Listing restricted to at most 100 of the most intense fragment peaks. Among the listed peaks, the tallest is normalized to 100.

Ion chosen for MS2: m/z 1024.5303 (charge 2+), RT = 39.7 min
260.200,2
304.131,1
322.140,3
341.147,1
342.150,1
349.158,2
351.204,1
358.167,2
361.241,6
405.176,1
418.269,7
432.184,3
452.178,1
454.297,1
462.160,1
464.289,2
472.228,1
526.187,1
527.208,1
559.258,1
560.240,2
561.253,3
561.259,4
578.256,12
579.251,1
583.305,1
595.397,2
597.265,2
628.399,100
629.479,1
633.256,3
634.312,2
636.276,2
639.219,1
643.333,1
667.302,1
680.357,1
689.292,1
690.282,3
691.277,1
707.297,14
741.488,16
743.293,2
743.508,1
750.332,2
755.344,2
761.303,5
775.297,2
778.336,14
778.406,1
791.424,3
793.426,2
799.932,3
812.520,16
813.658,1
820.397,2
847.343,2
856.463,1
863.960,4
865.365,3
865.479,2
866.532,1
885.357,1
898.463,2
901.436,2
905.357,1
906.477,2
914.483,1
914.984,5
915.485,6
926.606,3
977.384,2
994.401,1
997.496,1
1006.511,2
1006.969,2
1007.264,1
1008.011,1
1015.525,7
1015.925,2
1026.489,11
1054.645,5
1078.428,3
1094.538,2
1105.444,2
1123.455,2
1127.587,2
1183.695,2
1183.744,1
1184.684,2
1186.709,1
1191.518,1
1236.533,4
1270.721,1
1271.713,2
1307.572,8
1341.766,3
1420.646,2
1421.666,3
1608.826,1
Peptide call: GYTQQEASEELALPLGTIK
ID confidence: 0.99
Could also be: -
Modified residues: none
Chemical formula: C90H146N22O32
Precursor error: -0.6 ppm
Bonds covered: 15 of 18
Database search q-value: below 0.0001
Source protein: RNA polymerase sigma factor (NU08_2319, A0A444VYT8)
Position in protein: 142-160
Measured neutral mass: 2047.046 Da
Stretches of unproven order: G1-Y2, P14-L15, I18-K19
Assignments:
| m/z | ion |
|---|---|
| 260.200 | y2 |
| 304.131 | b3-H2O |
| 322.140 | b3 |
| 361.241 | y3 |
| 418.269 | y4 |
| 432.184 | b4-H2O |
| 454.297 | y9-H2O++ |
| 560.240 | b5-H2O |
| 578.256 | b5 |
| 628.399 | y6 |
| 689.292 | b6-H2O |
| 690.282 | b6-NH3 |
| 707.297 | b6 |
| 741.488 | y7 |
| 761.303 | b7-NH3 |
| 778.336 | b7 |
| 791.424 | y15-NH3++ |
| 799.932 | y15++ |
| 812.520 | y8 |
| 847.343 | b8-H2O |
| 863.960 | y16++ |
| 865.365 | b8 |
| 914.483 | y17++ |
| 977.384 | b9-NH3 |
| 994.401 | b9 |
| 1015.525 | precursor-H2O++ |
| 1054.645 | y10 |
| 1105.444 | b10-H2O |
| 1123.455 | b10 |
| 1183.695 | y11 |
| 1236.533 | b11 |
| 1270.721 | y12 |
| 1271.713 | y12 iso1 |
| 1307.572 | b12 |
| 1341.766 | y13 |
| 1420.646 | b13 |

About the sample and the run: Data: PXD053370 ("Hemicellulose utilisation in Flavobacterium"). The sample was taken from Flavobacterium sp. F52. Sample conditions: strain: DSM2064 (UW101); material: whole cells; medium: minimal A medium with xyloglucan. The protease used was trypsin. Analysis was carried out on Orbitrap Fusion.